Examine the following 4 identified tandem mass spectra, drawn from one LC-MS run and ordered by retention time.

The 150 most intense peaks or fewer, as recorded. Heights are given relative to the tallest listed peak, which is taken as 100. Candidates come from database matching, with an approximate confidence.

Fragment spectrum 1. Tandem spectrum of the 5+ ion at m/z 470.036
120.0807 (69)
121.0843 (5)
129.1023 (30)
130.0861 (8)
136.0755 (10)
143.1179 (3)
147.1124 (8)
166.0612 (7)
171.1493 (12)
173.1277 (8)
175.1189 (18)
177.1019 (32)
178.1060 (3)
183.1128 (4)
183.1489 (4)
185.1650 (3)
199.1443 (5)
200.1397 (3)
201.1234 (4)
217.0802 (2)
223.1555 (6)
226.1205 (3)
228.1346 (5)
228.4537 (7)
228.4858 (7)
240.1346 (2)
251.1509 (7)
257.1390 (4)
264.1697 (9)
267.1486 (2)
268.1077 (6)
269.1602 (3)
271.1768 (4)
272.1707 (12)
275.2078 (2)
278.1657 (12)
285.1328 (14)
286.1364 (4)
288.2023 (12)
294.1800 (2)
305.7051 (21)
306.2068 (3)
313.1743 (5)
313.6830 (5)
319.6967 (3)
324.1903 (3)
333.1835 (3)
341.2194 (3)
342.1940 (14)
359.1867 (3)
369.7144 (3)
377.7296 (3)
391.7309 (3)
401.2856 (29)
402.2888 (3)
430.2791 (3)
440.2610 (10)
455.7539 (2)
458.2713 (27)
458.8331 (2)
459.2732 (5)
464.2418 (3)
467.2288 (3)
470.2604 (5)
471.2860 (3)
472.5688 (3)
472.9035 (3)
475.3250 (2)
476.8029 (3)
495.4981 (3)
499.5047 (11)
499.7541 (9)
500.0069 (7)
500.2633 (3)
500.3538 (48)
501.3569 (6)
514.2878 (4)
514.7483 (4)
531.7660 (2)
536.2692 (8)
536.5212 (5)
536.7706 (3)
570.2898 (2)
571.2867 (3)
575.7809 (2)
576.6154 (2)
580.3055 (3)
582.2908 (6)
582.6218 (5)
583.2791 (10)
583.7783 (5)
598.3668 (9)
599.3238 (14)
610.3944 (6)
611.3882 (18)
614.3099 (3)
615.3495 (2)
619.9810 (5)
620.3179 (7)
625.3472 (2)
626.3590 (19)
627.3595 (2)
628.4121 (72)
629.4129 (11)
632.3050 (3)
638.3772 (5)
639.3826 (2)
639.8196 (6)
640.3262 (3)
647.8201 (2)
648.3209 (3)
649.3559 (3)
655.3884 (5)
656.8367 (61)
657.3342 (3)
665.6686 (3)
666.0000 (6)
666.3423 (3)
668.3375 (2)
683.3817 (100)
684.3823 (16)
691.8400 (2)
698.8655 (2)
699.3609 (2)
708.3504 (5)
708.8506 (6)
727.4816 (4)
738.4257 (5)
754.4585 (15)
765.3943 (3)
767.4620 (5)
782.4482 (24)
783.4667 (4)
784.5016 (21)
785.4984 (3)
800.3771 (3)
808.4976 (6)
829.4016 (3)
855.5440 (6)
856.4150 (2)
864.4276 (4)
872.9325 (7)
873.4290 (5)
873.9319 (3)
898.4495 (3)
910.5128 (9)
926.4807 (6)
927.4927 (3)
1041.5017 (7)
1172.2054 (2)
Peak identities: [(147.11, "y1+"), (571.29, "y5+"), (514.75, "y8++"), (583.28, "y9++"), (639.82, "y10++"), (708.35, "y11++"), (472.57, "y11+++"), (872.93, "y14++"), (582.29, "y14+++"), (619.98, "y15+++"), (665.67, "y16+++"), (129.10, "y1-H2O+"), (130.09, "y1-NH3+"), (800.38, "b7-H2O+"), (177.10, "a2+"), (120.08, "imm(F)"), (121.08, "imm(F) iso1"), (178.11, "a2+ iso1"), (472.90, "y11+++ iso1"), (582.62, "y14+++ iso1"), (583.78, "y9++ iso1"), (620.32, "y15+++ iso1"), (640.33, "y10++ iso1"), (666.00, "y16+++ iso1"), (708.85, "y11++ iso1"), (873.43, "y14++ iso1"), (873.93, "y14++ iso2")]
Hits:
#1 GFFHISELHIHWRDHTGEK (99%)
Molecular formula: C108H152N32O28; Measured neutral mass: 2345.144 Da
Apparently also in the isolation window: RLSTPAGVQVILR [z=3] - y1+ 175.12, y2+ 288.20, y3+ 401.29, b4+ 458.27, y4+ 500.35, b6+ 626.36, y5+ 628.41, b7+ 683.38, y6+ 727.48, b8+ 782.45, y7+ 784.50, y8+ 855.54, b9+ 910.51

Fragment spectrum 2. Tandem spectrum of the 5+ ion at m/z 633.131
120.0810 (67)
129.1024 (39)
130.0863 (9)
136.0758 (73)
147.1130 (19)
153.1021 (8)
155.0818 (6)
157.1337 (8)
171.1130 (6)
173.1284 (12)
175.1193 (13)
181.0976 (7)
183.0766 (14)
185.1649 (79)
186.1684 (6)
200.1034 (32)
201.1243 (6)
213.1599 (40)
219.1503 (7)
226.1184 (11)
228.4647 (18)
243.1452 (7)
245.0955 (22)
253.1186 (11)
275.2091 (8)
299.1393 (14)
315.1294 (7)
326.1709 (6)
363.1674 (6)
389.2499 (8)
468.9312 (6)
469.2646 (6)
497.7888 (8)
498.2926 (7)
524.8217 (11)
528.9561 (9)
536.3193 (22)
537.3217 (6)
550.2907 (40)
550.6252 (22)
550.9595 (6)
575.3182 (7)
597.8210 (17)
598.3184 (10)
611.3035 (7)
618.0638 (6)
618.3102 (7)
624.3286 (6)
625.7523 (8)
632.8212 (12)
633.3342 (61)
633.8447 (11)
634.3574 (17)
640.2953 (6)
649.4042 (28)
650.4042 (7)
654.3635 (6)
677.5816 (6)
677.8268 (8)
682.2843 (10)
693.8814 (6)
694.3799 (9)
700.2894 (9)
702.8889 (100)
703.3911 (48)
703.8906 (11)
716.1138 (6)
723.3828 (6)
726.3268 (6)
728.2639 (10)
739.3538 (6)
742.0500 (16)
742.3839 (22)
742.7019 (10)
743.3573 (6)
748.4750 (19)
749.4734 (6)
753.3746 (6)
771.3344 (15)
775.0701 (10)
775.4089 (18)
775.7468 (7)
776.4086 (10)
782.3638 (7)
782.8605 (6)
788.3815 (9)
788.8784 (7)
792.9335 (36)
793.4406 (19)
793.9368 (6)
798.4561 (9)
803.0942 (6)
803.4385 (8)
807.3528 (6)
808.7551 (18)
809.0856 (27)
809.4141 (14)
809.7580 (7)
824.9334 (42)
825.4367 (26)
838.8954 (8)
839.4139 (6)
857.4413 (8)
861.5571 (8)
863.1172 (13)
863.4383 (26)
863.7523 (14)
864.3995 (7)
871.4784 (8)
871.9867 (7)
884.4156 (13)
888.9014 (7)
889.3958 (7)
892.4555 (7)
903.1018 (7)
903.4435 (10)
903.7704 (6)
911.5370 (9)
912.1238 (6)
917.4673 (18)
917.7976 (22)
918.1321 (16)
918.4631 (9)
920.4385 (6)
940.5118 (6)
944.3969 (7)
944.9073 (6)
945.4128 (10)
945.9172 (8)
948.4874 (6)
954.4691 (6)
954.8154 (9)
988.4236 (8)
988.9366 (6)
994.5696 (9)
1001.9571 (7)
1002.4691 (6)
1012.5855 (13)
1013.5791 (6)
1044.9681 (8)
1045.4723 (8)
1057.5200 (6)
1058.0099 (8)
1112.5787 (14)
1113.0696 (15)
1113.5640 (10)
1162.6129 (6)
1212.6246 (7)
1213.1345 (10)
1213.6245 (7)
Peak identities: [(147.11, "y1+"), (275.21, "y2+"), (389.25, "y3+"), (536.32, "y4+"), (649.40, "y5+"), (748.48, "y6+"), (861.56, "y7+"), (871.48, "y14++"), (1112.58, "y18++"), (742.05, "y18+++"), (775.07, "y19+++"), (1212.62, "y20++"), (808.76, "y20+++"), (863.12, "y21+++"), (917.47, "y22+++"), (213.16, "b2+"), (575.32, "b5+"), (129.10, "y1-H2O+"), (130.09, "y1-NH3+"), (185.16, "a2+"), (363.17, "internal-AQY"), (120.08, "imm(F)"), (136.08, "imm(Y)"), (186.17, "a2+ iso1"), (537.32, "y4+ iso1"), (650.40, "y5+ iso1"), (742.38, "y18+++ iso1"), (749.47, "y6+ iso1"), (775.41, "y19+++ iso1"), (775.75, "y19+++ iso2"), (809.09, "y20+++ iso1"), (809.41, "y20+++ iso2"), (871.99, "y14++ iso1"), (917.80, "y22+++ iso1"), (918.13, "y22+++ iso2"), (918.46, "y22+++ iso3"), (1213.13, "y20++ iso1")]
Hits:
#1 VLAQYYTVTDEHHRSEEELLVIFNKK (99%)
Molecular formula: C143H221N37O44; Measured neutral mass: 3160.619 Da

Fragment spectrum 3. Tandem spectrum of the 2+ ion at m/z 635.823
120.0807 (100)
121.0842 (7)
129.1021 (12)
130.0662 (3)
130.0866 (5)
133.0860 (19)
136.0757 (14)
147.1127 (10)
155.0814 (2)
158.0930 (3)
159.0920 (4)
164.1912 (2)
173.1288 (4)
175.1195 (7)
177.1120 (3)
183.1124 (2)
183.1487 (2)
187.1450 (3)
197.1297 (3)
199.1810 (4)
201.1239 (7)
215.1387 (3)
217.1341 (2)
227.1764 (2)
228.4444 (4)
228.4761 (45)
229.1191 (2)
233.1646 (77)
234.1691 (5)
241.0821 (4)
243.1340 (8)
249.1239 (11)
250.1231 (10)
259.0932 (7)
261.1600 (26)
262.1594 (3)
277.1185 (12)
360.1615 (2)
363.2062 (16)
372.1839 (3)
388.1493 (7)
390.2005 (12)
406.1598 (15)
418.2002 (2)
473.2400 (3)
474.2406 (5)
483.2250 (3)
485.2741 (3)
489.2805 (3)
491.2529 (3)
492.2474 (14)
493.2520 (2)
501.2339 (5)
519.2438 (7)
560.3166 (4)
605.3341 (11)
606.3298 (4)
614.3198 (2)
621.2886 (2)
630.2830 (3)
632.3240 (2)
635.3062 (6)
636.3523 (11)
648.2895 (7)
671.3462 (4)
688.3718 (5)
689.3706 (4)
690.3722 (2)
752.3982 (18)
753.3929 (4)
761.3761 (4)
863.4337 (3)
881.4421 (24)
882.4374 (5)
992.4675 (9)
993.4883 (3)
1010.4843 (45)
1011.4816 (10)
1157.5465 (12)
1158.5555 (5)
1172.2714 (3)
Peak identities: [(147.11, "y1+"), (250.12, "y2+"), (363.21, "y3+"), (492.25, "y4+"), (605.33, "y5+"), (752.40, "y6+"), (881.44, "y7+"), (1010.48, "y8+"), (1157.55, "y9+"), (261.16, "b2+"), (390.20, "b3+"), (519.24, "b4+"), (129.10, "y1-H2O+"), (130.09, "y1-NH3+"), (474.24, "y4-H2O+"), (863.43, "y7-H2O+"), (992.47, "y8-H2O+"), (501.23, "b4-H2O+"), (761.38, "b6-H2O+"), (233.16, "a2+"), (491.25, "a4+"), (215.14, "internal-LE-CO"), (241.08, "internal-EE-H2O"), (243.13, "internal-LE"), (249.12, "internal-FE-CO"), (259.09, "internal-EE"), (277.12, "internal-FE"), (388.15, "internal-FEE-H2O"), (406.16, "internal-FEE"), (120.08, "imm(F)"), (121.08, "imm(F) iso1"), (234.17, "a2+ iso1"), (493.25, "y4+ iso1"), (882.44, "y7+ iso1"), (1011.48, "y8+ iso1"), (1158.56, "y9+ iso1")]
Hits:
#1 LFEEFLELCK (99%)
Molecular formula: C60H91N11O17S; Measured neutral mass: 1269.631 Da

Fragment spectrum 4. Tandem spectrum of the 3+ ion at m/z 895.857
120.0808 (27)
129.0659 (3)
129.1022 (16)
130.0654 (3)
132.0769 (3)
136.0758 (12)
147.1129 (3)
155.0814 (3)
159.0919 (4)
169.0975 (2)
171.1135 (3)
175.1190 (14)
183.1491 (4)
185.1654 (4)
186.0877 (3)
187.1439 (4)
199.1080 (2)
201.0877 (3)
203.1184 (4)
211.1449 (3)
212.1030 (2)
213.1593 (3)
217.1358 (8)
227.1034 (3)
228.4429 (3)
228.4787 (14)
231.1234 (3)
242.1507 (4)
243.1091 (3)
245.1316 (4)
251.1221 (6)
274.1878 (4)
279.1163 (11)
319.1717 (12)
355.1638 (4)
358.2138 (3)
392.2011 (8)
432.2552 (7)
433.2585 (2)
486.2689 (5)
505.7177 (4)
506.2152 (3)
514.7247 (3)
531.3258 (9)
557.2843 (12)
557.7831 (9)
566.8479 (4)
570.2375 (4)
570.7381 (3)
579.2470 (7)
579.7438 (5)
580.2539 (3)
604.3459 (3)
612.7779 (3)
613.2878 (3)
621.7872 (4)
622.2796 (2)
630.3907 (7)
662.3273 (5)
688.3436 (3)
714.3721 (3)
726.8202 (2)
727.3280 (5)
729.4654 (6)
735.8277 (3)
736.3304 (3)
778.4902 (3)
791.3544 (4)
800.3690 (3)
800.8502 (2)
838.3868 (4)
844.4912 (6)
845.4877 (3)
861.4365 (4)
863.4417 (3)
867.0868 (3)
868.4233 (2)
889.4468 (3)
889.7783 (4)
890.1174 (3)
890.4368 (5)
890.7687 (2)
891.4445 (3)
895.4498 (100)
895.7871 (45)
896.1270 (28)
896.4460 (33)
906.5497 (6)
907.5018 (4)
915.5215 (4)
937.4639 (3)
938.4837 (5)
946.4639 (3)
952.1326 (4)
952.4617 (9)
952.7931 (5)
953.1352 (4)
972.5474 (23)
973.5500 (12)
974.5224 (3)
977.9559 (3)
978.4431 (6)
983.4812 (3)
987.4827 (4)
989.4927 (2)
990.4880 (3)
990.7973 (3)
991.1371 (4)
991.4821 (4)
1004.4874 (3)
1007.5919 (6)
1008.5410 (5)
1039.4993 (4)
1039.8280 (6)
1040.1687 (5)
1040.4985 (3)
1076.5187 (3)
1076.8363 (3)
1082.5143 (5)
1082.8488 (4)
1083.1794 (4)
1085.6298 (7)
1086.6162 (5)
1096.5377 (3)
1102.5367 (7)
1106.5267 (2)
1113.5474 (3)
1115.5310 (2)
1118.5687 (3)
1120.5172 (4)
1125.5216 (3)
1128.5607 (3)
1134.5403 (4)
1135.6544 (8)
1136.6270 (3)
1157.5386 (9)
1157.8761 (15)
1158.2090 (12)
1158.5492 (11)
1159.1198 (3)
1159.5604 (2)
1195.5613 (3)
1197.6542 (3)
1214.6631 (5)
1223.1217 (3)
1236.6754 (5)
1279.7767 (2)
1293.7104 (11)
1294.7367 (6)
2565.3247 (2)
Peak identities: [(175.12, "y1+"), (778.49, "y6+"), (906.55, "y8+"), (1007.59, "y9+"), (1135.65, "y11+"), (1236.68, "y12+"), (1293.71, "y13+"), (566.85, "b10++"), (1279.78, "b11+"), (120.08, "imm(F)"), (136.08, "imm(Y)")]
Hits:
#1 KHPSLIPLFVFIGTGATGATLYLLR (90%)
Molecular formula: C129H205N31O31; Measured neutral mass: 2684.549 Da

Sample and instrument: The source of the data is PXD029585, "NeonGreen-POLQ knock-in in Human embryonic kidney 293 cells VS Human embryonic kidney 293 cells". Material from Homo sapiens was analysed. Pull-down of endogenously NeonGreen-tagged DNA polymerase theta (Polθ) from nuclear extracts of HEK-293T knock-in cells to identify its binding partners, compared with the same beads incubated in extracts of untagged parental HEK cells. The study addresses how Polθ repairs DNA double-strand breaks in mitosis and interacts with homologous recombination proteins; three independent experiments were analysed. Proteins were proteolysed with trypsin. Peptides were fragmented with HCD and the spectra were recorded on Orbitrap Exploris 480.